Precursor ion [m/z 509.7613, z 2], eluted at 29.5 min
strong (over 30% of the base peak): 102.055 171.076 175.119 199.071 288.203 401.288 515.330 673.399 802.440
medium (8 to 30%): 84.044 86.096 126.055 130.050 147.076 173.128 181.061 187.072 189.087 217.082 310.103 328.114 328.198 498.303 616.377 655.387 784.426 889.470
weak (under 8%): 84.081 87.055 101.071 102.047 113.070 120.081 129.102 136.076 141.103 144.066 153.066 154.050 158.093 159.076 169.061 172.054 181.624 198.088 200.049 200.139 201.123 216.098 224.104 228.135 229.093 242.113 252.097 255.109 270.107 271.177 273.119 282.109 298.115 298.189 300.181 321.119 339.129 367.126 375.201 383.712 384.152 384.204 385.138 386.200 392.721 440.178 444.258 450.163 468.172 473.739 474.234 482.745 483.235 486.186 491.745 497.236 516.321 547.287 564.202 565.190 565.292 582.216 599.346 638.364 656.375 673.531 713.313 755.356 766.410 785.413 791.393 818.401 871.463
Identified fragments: 175.119 [y1]; 288.203 [y2]; 401.288 [y3]; 515.330 [y4]; 616.377 [y5]; 673.399 [y6]; 802.440 [y7]; 889.470 [y8]; 217.082 [b2]; 158.093 [y1-NH3]; 271.177 [y2-NH3]; 498.303 [y4-NH3]; 599.346 [y5-NH3]; 300.181 [y5-NH3++]; 655.387 [y6-H2O]; 656.375 [y6-NH3]; 328.198 [y6-H2O++]; 784.426 [y7-H2O]; 785.413 [y7-NH3]; 392.721 [y7-H2O++]; 871.463 [y8-H2O]; 199.071 [b2-H2O]; 328.114 [b3-H2O]; 385.138 [b4-H2O]; 486.186 [b5-H2O]; 713.313 [b7-H2O]; 102.055 [a1]; 189.087 [a2]; 159.076 [internal-GT]; 169.061 [internal-EG-H2O]; 187.072 [internal-EG]; 198.088 [internal-TN-H2O]; 200.139 [internal-NL-CO]; 216.098 [internal-TN]; 228.135 [internal-NL]; 255.109 [internal-GTN-H2O]; 273.119 [internal-GTN]; 386.200 [internal-GTNL]; 84.044 [imm. E-H2O]; 86.096 [imm. L/I]; 87.055 [imm. N]
First choice: ESEGTNLIR, 0.99
Elemental formula: C41H71N13O17; Error: -1.0 ppm; Matched intensity: 70%; Bond coverage: 8 of 8; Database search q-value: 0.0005; Observed mass: 1017.508 Da

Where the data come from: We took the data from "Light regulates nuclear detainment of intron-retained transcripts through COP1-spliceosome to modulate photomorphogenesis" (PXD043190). The sample comes from Arabidopsis thaliana. Recorded for this sample: genotype: DCS3 overexpression (HA tag); treatment: immunoprecipitation bait DCS3 (HA tag). Cleaved with trypsin. Acquired on Orbitrap Fusion with HCD.